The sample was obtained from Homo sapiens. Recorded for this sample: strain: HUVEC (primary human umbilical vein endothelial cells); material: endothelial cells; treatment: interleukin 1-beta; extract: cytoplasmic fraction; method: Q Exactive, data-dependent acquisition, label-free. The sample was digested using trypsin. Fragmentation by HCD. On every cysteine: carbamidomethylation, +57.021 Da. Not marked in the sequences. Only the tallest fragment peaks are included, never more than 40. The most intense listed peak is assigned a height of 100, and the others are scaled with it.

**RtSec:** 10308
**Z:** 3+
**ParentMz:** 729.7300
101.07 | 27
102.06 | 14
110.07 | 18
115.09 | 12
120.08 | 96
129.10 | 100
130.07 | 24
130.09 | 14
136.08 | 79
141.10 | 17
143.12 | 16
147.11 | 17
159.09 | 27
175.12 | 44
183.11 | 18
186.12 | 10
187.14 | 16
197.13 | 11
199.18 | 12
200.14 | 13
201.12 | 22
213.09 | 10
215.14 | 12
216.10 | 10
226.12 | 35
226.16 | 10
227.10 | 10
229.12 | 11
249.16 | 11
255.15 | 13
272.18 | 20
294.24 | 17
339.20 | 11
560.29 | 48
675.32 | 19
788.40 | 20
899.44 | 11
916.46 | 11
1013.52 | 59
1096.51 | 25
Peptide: GKLAALTNYLQPQLDWQAR with an M+1 precursor (90%)
Modifications: none | Theoretical neutral mass: 2185.1644 Da | Share of listed intensity explained: 39% | Protein match: Transport and Golgi organization protein 2 homolog (TANGO2, Q6ICL3) | Residues: 68-86 | Protein's organism: Homo sapiens | Precursor neutral mass: 2186.168 Da (M+1 peak) | Stretches of unproven order: G1-K2, L3-Q11, W16-A18
Interpreted peaks: y1 = 175.12, y4 = 560.29, y5 = 675.32, y6 = 788.40, y7 = 916.46, y8 = 1013.52, b2 = 186.12, y7-NH3 = 899.44, b3-H2O^2+ = 141.10, int LQP = 339.20, immonium Q = 101.07, immonium Y = 136.08, immonium W = 159.09